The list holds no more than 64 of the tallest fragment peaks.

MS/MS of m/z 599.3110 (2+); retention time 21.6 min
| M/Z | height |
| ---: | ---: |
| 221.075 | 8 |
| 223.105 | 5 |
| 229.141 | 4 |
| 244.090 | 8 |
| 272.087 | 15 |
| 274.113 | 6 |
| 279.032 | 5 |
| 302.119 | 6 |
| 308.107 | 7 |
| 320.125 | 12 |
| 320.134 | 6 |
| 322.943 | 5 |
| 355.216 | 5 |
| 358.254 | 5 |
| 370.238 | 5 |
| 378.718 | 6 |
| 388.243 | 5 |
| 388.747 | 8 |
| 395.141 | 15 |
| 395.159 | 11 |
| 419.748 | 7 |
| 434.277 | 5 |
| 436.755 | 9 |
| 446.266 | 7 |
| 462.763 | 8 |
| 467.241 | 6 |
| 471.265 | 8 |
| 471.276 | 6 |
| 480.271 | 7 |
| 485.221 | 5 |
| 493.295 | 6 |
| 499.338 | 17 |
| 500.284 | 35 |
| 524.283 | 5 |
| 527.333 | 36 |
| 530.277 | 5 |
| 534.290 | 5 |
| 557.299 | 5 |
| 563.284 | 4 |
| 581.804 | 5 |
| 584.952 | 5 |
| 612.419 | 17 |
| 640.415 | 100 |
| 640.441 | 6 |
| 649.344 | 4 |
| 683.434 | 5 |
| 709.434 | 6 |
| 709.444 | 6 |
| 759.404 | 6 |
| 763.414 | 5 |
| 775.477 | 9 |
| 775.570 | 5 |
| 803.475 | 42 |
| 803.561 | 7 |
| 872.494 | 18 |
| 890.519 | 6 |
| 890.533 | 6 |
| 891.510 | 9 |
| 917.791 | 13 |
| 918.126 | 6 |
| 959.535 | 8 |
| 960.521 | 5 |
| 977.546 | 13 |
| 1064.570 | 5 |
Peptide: ARLSVLYSSSD (99%)
Molecular formula: C51H84N14O19
Theoretical neutral mass: 1196.6037 Da
Intensity explained: 50%
Bonds covered: 6 of 10
Source protein: Sulfhydryl oxidase 1 (Qsox1, Q8BND5)
Location: 33-43
Neutral mass: 1196.607 Da
Explained peaks: 221.075 y2 | 308.107 y3 | 395.141 y4 | 436.755 b8-H2O++ | 480.271 b9-H2O++ | 499.338 a5 | 524.283 b10-NH3++ | 527.333 b5 | 612.419 a6 | 640.415 b6 | 775.477 a7 | 803.475 b7 | 872.494 b8-H2O | 890.519 b8 | 959.535 b9-H2O | 960.521 b9-NH3 | 977.546 b9 | 1064.570 b10

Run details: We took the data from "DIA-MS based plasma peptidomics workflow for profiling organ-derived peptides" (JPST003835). Species: Mus musculus. Proteolytic digestion was not part of the sample preparation. MS used: timsTOF HT.